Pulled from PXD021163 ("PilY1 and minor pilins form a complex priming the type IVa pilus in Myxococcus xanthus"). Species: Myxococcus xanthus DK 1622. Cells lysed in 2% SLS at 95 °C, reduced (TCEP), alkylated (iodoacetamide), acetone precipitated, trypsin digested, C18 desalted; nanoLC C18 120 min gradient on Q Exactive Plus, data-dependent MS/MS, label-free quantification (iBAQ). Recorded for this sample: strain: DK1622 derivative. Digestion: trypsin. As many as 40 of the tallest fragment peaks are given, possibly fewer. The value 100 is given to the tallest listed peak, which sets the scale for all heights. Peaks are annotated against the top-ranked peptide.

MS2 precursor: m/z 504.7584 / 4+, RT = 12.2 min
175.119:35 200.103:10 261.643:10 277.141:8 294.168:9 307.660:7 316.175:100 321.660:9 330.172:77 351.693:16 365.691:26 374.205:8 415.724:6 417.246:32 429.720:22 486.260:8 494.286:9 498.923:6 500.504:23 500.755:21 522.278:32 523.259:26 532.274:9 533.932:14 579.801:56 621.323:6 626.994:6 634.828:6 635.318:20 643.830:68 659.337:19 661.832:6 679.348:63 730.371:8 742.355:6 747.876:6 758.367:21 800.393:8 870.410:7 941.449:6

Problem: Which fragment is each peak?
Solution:
m/z 175.119: y1
m/z 417.246: y3
m/z 532.274: y4
m/z 758.367: y6
m/z 523.259: y8++
m/z 579.801: y9++
m/z 643.830: y10++
m/z 679.348: y11++
m/z 747.876: y12++
m/z 498.923: y12+++
m/z 626.994: y15+++
m/z 294.168: b2
m/z 522.278: b4
m/z 261.643: b4++
m/z 659.337: b5
m/z 330.172: b5++
m/z 730.371: b6
m/z 365.691: b6++
m/z 429.720: b7++
m/z 486.260: b8++
m/z 800.393: b13++
m/z 533.932: b13+++
m/z 634.828: y10-H2O++
m/z 635.318: y10-NH3++
m/z 277.141: b2-NH3
m/z 321.660: b5-NH3++
m/z 621.323: b10-NH3++
m/z 494.286: a4
m/z 500.504: prec-NH3++++
m/z 200.103: internal AQ
m/z 500.755: prec-NH3++++ isotope

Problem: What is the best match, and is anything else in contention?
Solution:
- HRVEHAQIMRPEDIER (confidence 99%)

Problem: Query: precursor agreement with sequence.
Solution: The error is -3.7 ppm, given a calculated m/z of 504.7603.

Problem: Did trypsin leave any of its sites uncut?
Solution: Missed cleavage count: 1; located after R2.

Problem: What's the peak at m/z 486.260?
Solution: At m/z 486.260 the ion is b8++, which denotes the first 8 residues (HRVEHAQI), charge 2+.